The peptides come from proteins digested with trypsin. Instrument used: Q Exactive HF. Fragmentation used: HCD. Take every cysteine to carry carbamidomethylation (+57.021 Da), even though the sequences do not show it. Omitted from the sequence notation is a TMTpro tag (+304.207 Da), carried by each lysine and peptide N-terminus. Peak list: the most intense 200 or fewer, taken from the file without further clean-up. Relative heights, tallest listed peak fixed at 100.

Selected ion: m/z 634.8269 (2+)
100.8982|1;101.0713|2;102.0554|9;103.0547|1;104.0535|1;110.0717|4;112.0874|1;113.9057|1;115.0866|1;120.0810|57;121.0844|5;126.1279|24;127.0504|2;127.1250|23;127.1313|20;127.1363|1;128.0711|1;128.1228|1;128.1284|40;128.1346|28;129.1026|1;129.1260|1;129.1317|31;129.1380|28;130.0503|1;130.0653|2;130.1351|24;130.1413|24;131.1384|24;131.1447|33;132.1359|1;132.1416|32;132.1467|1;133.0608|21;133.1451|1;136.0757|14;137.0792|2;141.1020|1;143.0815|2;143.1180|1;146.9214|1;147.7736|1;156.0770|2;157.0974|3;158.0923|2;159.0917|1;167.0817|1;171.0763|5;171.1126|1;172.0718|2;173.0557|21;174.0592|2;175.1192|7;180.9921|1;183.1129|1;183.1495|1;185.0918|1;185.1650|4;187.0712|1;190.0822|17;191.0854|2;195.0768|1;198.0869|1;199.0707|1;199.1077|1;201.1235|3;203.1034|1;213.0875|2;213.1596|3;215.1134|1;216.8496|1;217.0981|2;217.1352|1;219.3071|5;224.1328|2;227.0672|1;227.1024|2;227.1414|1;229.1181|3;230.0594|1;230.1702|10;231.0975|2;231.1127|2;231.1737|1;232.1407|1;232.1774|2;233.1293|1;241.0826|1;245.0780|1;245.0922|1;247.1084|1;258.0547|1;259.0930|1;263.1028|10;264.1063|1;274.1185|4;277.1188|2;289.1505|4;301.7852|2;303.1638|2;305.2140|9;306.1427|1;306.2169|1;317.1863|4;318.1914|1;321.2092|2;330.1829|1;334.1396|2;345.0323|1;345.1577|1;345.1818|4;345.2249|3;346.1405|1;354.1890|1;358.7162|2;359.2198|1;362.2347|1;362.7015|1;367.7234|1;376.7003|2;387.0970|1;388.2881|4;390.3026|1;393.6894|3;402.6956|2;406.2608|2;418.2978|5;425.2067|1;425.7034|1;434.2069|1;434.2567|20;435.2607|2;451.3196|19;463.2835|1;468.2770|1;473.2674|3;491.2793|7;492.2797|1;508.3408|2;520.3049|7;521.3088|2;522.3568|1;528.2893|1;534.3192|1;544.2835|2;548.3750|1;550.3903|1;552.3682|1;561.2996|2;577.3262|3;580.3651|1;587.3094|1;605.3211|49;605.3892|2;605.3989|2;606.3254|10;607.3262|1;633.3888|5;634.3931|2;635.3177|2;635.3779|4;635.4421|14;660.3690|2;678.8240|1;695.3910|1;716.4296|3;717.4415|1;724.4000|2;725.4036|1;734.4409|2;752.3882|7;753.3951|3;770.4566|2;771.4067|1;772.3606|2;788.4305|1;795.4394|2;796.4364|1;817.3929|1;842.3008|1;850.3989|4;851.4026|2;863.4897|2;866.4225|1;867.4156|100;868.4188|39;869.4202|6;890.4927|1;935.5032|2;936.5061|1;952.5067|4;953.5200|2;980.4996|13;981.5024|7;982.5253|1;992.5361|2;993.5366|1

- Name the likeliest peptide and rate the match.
  EGNFDLVGN, 0.99

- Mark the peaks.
  m/z 102.0554: immonium E
m/z 120.0810: immonium F
m/z 121.0844: immonium F M+1
m/z 126.1279: reporter
m/z 127.1250: reporter
m/z 127.1313: reporter
m/z 127.1363: reporter
m/z 128.1228: reporter
m/z 128.1284: reporter
m/z 128.1346: reporter
m/z 129.1026: internal VG-CO
m/z 129.1260: reporter
m/z 129.1317: reporter
m/z 129.1380: reporter
m/z 130.1351: reporter
m/z 130.1413: reporter
m/z 131.1384: reporter
m/z 131.1447: reporter
m/z 132.1359: reporter
m/z 132.1416: reporter
m/z 132.1467: reporter
m/z 133.1451: reporter
m/z 157.0974: internal VG
m/z 172.0718: y2-H2O
m/z 173.0557: y2-NH3
m/z 174.0592: y2-NH3 M+1
m/z 185.1650: internal LV-CO
m/z 190.0822: y2
m/z 191.0854: y2 M+1
m/z 201.1235: internal DL-CO
m/z 213.1596: internal LV
m/z 229.1181: internal DL
m/z 263.1028: internal FD
m/z 264.1063: internal FD M+1
m/z 289.1505: y3
m/z 305.2140: cleaved tag
m/z 306.2169: cleaved tag M+1
m/z 406.2608: a1
m/z 434.2567: b1
m/z 435.2607: b1 M+1
m/z 463.2835: a2
m/z 473.2674: b2-H2O
m/z 491.2793: b2
m/z 492.2797: b2 M+1
m/z 577.3262: a3
m/z 587.3094: b3-H2O
m/z 605.3211: b3
m/z 606.3254: b3 M+1
m/z 607.3262: b3 M+2
m/z 752.3882: b4
m/z 753.3951: b4 M+1
m/z 867.4156: b5
m/z 868.4188: b5 M+1
m/z 869.4202: b5 M+2
m/z 952.5067: a6
m/z 980.4996: b6
m/z 981.5024: b6 M+1